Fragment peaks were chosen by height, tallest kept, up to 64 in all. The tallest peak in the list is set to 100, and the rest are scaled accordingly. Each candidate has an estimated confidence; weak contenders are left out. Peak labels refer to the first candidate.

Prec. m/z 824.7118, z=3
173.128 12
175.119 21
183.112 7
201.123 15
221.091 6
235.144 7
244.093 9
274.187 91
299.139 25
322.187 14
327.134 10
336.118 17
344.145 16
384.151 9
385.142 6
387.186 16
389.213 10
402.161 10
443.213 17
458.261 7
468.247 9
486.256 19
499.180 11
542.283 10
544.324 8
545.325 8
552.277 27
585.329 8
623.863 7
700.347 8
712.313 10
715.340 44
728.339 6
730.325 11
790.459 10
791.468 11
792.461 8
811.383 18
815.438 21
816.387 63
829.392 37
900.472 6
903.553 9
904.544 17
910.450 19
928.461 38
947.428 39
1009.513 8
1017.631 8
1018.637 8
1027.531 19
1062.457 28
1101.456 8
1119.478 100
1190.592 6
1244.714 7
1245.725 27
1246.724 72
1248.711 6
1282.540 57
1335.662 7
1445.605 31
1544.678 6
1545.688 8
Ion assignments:
ion	m/z
y1 +R	175.119
y2 +V	274.187
y3 +D	389.213
y4 +Y	552.277
y5 +Y	715.340
y6 +T	816.387
y7 +M	947.428
y8 +D	1062.457
y9 +G	1119.478
y10 +Y	1282.540
y11 +Y	1445.605
y12 +V	1544.678
b2 +VT	201.123
b4 +EG	387.186
b5 +V	486.256
b6 +V	585.329
b7 +D	700.347
b8 +E	829.392
b9 +V	928.461
b10 +V	1027.531
b11 +Y	1190.592
y9-H2O	1101.456
b2-H2O	183.112
b5-H2O	468.247
b8-H2O	811.383
b9-H2O	910.450
b10-H2O	1009.513
a2	173.128
a5	458.261
a9	900.472
internal-YG	221.091
internal-YY-CO	299.139
internal-YY	327.134
internal-YGD	336.118
internal-VDE	344.145
internal-VVDE	443.213
internal-YYGD	499.180
y12 13C	1545.688
Best candidate: VTEGVVDEVVYYGDMTYYDVR - near certain, 99%
Modifications: none; Formula: C111H162N24O38S; Calculated mass: 2471.1203 Da; Mass error: -2.7 ppm; Matched intensity: 73%; Bonds covered: 18 of 20; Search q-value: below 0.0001; Source protein: ABC transporter related protein (Pden_4066, A1B9D8); Taxon: Paracoccus denitrificans; Measured neutral mass: 2471.114 Da; Order not shown by the fragments: V1-T2, E3-G4
Likely co-fragmented peptide: QDGTPMILFVGQIAR (2+, m/z 823.44): b2 244.093, b4 402.161, y5 544.324, y7 790.459, y11 1244.714

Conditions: The sample was prepared from Paracoccus denitrificans SD1. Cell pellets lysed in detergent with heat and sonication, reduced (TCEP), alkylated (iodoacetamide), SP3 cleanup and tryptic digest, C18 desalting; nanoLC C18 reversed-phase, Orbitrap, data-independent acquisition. Experimental condition: material: cells. Enzymatic digestion was performed using trypsin. Mass spectrometer: Orbitrap Exploris 480. Fragmentation method: HCD.